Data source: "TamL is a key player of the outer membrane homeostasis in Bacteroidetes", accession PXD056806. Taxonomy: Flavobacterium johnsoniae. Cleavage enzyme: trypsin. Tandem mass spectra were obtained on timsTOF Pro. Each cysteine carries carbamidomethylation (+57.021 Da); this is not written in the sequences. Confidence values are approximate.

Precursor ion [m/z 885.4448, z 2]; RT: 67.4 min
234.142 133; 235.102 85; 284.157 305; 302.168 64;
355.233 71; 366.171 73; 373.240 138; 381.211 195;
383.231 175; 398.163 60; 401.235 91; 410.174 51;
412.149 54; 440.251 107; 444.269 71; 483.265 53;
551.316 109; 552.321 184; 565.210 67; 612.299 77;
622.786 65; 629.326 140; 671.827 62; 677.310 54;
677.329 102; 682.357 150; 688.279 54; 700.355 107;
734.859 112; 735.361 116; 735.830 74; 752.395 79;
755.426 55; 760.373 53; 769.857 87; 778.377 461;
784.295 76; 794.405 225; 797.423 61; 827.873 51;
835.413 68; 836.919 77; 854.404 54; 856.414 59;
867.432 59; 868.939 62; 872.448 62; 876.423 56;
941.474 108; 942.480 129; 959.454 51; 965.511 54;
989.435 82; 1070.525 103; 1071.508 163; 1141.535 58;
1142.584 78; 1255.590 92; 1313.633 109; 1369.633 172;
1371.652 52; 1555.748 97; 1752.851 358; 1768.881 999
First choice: TISVGGNAEFNEGIFSK
Conf.: 99%
Other contenders: nothing close
Molecular formula: C78H120N20O27
Error: +6.7 ppm
Matched intensity: 47%
Bonds covered: 11 of 16
From protein: TonB-dependent receptor (SAMN05444388_10613, A0A1M5PR17)
Residues: 215-231
Organism: Flavobacterium johnsoniae
Measured neutral mass: 1768.875 Da
Specificity: one end was not made by the enzyme
Residues the ladder does not order: T1-I2, N11-E12, G13-I14, S16-K17
Peak assignments: 234.14 -> y2 +SK, 381.21 -> y3 +F, 551.32 -> y5 +GI, 794.41 -> y7 +NE, 941.47 -> y8 +F, 1070.53 -> y9 +E, 1141.54 -> y10 +A, 1255.59 -> y11 +N, 1369.63 -> y13 +GG, 734.86 -> y14++ +V, 1555.75 -> y15 +S, 778.38 -> y15++, 302.17 -> b3 +TIS, 401.24 -> b4 +V, 629.33 -> b7 +GGN, 700.36 -> b8 +A, 769.86 -> y15-NH3++, 284.16 -> b3-H2O, 383.23 -> b4-H2O, 440.25 -> b5-H2O, 612.30 -> b7-NH3, 682.36 -> b8-H2O, 959.45 -> b10-NH3, 1371.65 -> b14-H2O, 373.24 -> a4, 876.42 -> parent-H2O++, 735.36 -> y14++ iso1